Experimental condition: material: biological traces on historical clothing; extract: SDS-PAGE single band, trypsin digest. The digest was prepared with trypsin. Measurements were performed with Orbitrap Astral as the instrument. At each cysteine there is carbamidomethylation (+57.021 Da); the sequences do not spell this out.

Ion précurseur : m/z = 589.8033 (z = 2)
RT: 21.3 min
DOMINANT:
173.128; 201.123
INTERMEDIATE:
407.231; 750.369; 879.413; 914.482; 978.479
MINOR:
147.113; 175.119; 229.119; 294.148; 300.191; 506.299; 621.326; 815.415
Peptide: SIVEEDVLM(+15.99)K
Match confidence: very strong, 99%
Alternatives: none in contention
PTMs: oxidation on M9; Theoretical neutral mass: 1177.5900 Da; Share of listed intensity explained: 97%; Cleavages seen: 8 of 9; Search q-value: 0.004; Precursor neutral mass: 1177.592 Da; Peptide ends: one end was not made by the enzyme; Stretches of unproven order: S1-I2
Interpreted peaks:
147.113: y1
173.128: a2
201.123: b2
229.119: VE internal
294.148: y2
300.191: b3
407.231: y3
506.299: y4
621.326: y5
750.369: y6
815.415: y7-CH4SO
879.413: y7
914.482: y8-CH4SO
978.479: y8